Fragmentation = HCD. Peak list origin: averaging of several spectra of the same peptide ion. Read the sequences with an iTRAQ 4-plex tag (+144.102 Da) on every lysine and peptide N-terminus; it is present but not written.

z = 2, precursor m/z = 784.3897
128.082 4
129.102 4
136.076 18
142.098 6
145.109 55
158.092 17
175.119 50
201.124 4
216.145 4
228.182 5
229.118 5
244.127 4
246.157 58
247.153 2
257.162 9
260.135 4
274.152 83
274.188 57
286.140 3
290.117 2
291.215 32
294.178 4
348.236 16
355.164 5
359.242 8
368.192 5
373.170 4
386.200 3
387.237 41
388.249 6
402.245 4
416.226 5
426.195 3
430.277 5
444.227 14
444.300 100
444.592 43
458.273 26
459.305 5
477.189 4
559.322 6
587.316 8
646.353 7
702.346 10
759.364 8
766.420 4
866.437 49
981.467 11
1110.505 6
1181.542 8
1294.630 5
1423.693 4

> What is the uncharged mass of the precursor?
1566.765 Da; that is (m/z − 1.00728) times 2.

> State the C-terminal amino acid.
Residue: arginine (R).

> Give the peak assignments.
imm(Y) 136.076
cleaved tag 145.109
y1-NH3 158.092
y1 175.119
internal VE-CO 201.124
internal VE 229.118
internal SGV 244.127
a1 246.157
y2-NH3 257.162
b1 274.152
y2 274.188
internal GVE 286.140
a2 359.242
internal SGVE 373.170
y3-NH3 386.200
b2 387.237
a3 430.277
b3 458.273
y5 559.322
b4 587.316
y6 646.353
b5 702.346
b6 759.364
y8 866.437
y9 981.467
y10 1110.505
y11 1181.542

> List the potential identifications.
ELAEDGYSGVEVR (confidence 99%)

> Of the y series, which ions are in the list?
y1, y2, y5, y6, y8, y9, y10 and y11.